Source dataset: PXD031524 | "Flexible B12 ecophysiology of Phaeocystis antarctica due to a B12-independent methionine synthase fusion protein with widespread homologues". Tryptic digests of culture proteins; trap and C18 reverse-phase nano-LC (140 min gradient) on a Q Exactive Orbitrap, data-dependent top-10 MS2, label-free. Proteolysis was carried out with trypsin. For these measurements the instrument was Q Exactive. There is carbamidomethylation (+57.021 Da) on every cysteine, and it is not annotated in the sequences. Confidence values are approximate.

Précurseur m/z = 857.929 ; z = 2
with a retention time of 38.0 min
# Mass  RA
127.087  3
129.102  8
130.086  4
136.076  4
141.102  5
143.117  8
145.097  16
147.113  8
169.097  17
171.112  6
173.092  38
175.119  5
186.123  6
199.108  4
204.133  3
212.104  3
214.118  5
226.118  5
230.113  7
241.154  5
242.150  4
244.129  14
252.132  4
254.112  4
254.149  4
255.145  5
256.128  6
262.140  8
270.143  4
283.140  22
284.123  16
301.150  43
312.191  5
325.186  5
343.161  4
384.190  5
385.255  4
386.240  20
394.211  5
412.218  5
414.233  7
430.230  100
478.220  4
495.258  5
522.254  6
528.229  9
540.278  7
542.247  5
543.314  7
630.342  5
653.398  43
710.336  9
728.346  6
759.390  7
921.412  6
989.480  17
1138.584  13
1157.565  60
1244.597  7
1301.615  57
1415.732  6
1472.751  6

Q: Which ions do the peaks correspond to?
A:
129.102  y1-H2O
130.086  y1-NH3
141.102  internal PA-CO
143.117  internal GI-CO
145.097  a2
147.113  y1
169.097  internal PA
171.112  internal GI
173.092  b2
226.118  b3-H2O
242.150  internal AGI
244.129  b3
252.132  internal PAT-H2O
256.128  internal SPA
262.140  y2
270.143  internal PAT
283.140  b4-H2O
284.123  internal PAD
301.150  b4
386.240  a5
412.218  y4-H2O
414.233  b5
430.230  y4
528.229  internal PATEE
540.278  b7-H2O
543.314  y5
630.342  y6
759.390  y7
989.480  y9
1157.565  y11
1244.597  y12
1301.615  y13

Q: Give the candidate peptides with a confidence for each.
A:
- TAAGIGSPATEESLPADK - 0.99

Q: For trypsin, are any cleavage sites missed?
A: Missed sites: 0.